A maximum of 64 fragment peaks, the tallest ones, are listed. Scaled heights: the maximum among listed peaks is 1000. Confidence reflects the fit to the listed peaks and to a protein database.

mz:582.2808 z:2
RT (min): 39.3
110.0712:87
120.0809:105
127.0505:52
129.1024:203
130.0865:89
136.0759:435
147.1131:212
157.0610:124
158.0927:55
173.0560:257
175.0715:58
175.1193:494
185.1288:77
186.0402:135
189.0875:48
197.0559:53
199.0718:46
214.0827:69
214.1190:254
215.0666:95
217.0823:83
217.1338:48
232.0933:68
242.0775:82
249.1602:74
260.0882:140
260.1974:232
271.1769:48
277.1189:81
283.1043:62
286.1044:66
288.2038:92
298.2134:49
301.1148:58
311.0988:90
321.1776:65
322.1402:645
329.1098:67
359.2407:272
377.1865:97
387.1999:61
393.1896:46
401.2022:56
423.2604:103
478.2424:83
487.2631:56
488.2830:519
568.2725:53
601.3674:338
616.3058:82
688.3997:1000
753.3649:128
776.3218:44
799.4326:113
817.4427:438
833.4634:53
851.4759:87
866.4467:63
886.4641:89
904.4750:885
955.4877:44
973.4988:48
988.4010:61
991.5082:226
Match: GN(+0.98)SSESIEAIR, 0.99
PTMs: deamidation on N2
Chemical formula: C46H78N14O21
Calculated monoisotopic mass: 1162.5466 Da
Protein match: Dynamin-like GTPase OPA1, mitochondrial (OPA1, O60313)
Neutral mass: 1162.547 Da
Fragment matches: 175.12 = y1+; 288.20 = y2+; 359.24 = y3+; 488.28 = y4+; 601.37 = y5+; 688.40 = y6+; 817.44 = y7+; 904.48 = y8+; 991.51 = y9+; 173.06 = b2+; 260.09 = b3+; 158.09 = y1-NH3+; 271.18 = y2-NH3+; 799.43 = y7-H2O+; 886.46 = y8-H2O+; 973.50 = y9-H2O+; 242.08 = b3-H2O+; 329.11 = b4-H2O+; 232.09 = a3+; 157.06 = int(SS-H2O); 175.07 = int(SS); 185.13 = int(AI); 189.09 = int(SE-CO); 199.07 = int(SE-H2O); 217.08 = int(SE); 401.20 = int(SIEA)

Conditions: The sample material stems from Homo sapiens. The sample: clinical group: histologically normal; time: adult; material: frontal cortex; extract: basic reversed-phase peptide fractionation; method: basic reversed-phase fractionation, LTQ Orbitrap Elite; fraction: 12. Enzyme: trypsin. The fragmentation method was HCD.